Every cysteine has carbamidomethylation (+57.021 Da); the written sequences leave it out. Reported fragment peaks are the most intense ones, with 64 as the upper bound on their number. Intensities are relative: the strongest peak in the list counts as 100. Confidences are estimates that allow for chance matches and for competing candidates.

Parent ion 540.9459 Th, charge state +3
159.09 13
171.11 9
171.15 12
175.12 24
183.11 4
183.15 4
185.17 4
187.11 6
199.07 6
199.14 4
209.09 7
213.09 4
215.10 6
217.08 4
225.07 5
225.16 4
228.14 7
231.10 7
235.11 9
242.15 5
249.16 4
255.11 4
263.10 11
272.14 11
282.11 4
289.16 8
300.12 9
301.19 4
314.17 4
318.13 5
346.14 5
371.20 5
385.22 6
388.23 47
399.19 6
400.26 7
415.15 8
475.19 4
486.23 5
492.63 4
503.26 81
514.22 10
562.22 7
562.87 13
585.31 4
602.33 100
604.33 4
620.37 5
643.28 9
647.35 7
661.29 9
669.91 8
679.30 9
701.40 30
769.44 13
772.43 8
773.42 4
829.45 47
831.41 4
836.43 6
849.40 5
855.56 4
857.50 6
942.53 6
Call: FDTESVLGAVVDVNR
P(correct): 99%
Calculated mass: 1619.8155 Da; Error: +0.2 ppm; Bonds covered: 10 of 14; Precursor neutral mass: 1619.816 Da; Order not shown by the fragments: F1-D2, T3-V6
Fragment assignments:
ion	m/z
y5	602.33
y4	503.26
y3	388.23
y8	829.45
y6	701.40
y1	175.12
internal VV-CO	171.15
b2	263.10
y2-NH3	272.14
internal LG	171.11
internal TES-H2O	300.12
a2	235.11
b6	679.30
b6-H2O	661.29
y7	772.43
y2	289.16
internal TE	231.10
internal GAV	228.14
b5-H2O	562.22
internal DT-H2O	199.07
y9	942.53
internal VD	215.10
internal SV	187.11
b8	849.40
internal LGA	242.15
b3-H2O	346.14
y3-NH3	371.20
internal TES	318.13
y4-NH3	486.23
internal DT	217.08
internal VVD	314.17
y5-NH3	585.31
internal VV	199.14
b4-H2O	475.19
internal TE-H2O	213.09

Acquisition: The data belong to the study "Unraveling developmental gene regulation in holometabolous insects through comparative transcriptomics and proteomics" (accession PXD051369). Sample from Bombyx mori. The sample: material: whole animal; time: pupa, day 3 post-pupation; stage: pupa. Enzyme used for proteolysis: trypsin. Instrument: Orbitrap Exploris 480, HCD.